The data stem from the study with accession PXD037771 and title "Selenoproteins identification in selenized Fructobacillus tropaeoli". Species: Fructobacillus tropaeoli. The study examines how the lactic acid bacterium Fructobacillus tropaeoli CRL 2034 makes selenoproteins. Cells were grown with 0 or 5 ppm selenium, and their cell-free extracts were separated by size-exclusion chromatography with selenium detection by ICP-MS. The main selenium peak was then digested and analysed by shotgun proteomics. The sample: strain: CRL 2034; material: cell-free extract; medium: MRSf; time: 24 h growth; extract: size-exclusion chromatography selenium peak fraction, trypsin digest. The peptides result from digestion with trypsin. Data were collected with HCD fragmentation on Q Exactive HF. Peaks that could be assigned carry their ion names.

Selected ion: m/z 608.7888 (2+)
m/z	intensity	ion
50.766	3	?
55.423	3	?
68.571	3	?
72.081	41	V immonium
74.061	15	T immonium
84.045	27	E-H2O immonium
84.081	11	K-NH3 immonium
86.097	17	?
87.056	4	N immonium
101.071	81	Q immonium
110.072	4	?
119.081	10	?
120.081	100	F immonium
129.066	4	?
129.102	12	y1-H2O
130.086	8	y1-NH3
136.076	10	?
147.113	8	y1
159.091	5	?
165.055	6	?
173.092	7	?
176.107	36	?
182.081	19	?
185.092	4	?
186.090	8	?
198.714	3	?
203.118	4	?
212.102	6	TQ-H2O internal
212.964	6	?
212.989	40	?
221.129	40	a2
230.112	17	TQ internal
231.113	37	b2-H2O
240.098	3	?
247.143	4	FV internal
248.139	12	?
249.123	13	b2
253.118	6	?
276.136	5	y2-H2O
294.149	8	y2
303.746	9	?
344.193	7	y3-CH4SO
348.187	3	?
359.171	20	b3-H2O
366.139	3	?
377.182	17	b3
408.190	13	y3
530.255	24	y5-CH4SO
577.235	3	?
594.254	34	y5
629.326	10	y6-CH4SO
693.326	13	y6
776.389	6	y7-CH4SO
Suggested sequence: FTQFVGENM(ox)K (99%)
Modifications: oxidation on M9; Monoisotopic mass: 1215.5594 Da; Error: +3.0 ppm; Share of listed intensity explained: 72%; Backbone bonds with an ion: 7 of 9; Order not shown by the fragments: F1-T2, G6-E7